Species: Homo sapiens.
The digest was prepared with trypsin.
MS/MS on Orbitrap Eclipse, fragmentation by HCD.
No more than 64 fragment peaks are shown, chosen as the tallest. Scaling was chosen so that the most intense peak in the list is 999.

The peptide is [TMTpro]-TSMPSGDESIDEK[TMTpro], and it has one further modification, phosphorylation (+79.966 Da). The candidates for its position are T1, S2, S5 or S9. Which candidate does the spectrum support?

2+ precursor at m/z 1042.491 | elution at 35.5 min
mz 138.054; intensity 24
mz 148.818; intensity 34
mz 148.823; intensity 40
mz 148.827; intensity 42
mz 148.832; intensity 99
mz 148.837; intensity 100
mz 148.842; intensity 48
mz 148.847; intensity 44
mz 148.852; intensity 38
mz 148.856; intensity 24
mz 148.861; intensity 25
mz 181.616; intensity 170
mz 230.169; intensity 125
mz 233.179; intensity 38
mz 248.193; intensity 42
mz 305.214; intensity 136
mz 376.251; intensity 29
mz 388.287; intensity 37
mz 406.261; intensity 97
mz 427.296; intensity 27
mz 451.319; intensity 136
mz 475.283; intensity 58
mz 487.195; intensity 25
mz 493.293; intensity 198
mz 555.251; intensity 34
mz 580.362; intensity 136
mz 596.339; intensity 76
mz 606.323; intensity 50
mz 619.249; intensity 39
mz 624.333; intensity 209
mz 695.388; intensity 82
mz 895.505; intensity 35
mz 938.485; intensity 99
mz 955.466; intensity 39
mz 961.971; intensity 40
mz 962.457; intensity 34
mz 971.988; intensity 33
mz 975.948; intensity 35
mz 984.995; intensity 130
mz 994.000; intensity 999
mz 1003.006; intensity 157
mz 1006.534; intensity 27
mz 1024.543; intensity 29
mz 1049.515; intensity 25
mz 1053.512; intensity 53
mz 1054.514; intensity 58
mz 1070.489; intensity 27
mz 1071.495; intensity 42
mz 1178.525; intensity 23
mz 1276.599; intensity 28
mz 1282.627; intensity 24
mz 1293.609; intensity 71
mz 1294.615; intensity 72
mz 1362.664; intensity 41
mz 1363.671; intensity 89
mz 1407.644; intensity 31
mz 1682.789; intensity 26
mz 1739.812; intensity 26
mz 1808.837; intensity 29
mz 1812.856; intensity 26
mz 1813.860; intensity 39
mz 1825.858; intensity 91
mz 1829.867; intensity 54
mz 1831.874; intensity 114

Localized to S5: [TMTpro]-TSMPS[Phospho]GDESIDEK[TMTpro]. b(2) at 493.293 and b(3) at 624.333: consistent with S5, not with S2. Ion(s) b(1) at 406.261, b(2) at 493.293 and b(3) at 624.333: match for S5, no match for T1. Placement on S5 fits y(5) at 895.505 and y(6) at 1024.543; placement on S9 does not.

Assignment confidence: almost certain, 99%
Assignments:
y(1) +K[TMTpro] 451.32
y(2) +E 580.36
y(3) +D 695.39
y(5) +SI 895.51
y(6) +E 1024.54
b(1) +[TMTpro]-T 406.26
b(2) +S 493.29
b(3) +M 624.33
y(6)-H2O 1006.53
y(10)-H3PO4 1362.66
b(2)-H2O 475.28
b(3)-H2O 606.32
b(7)-H3PO4 962.46
b(9)-H3PO4 1178.53
a(3) 596.34
tag ion 305.21